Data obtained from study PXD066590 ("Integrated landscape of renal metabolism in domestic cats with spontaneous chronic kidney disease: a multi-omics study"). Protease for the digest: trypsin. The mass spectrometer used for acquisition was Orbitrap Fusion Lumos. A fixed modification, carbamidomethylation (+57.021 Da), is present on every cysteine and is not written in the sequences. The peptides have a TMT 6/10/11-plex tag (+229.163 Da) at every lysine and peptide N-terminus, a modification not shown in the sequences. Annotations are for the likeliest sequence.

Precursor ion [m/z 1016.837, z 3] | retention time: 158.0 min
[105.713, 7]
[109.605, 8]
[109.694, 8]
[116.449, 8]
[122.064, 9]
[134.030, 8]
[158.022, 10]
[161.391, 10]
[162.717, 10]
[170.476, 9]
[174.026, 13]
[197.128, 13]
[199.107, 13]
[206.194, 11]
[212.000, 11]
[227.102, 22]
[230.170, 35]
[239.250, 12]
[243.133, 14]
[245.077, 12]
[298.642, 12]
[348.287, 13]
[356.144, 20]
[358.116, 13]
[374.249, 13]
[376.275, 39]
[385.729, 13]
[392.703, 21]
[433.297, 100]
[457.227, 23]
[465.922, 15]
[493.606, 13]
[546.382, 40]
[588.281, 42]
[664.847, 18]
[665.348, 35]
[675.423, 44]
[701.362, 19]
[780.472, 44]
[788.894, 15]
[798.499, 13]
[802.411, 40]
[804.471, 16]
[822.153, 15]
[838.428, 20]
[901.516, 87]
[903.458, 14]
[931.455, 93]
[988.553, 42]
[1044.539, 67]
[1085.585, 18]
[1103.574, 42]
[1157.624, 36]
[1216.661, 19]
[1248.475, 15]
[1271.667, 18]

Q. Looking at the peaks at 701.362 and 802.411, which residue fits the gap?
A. That is a gap of 101.049, so it matches threonine (T) (residue mass 101.048).

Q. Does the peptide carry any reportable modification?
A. No, none to report.

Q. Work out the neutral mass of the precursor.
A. The value is 3047.489 Da, the product of (m/z − 1.00728) and 3.

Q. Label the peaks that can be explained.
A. 376.275 [y(1)+ +K]; 433.297 [y(2)+ +G]; 546.382 [y(3)+ +L]; 675.423 [y(4)+ +E]; 804.471 [y(5)+ +E]; 901.516 [y(6)+ +P]; 988.553 [y(7)+ +S]; 1103.574 [y(8)+ +D]; 1216.661 [y(9)+ +L]; 588.281 [b(3)+ +NED]; 701.362 [b(4)+ +L]; 802.411 [b(5)+ +T]; 931.455 [b(6)+ +E]; 1044.539 [b(7)+ +L]; 1157.624 [b(8)+ +L]; 1271.667 [b(9)+ +N]; 664.847 [y(10)-NH3++]; 903.458 [a(6)+]; 199.107 [PE-CO internal]; 227.102 [PE internal]; 243.133 [EL internal]; 245.077 [ED internal]; 356.144 [PEE internal]; 230.170 [cleaved tag]

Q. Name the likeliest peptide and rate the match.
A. NEDLTELLNGMDEELDSPEELGK
Certainty: almost certain

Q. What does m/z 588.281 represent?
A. What appears at m/z 588.281 is b(3)+, namely the first 3 residues (NED), charge 1+.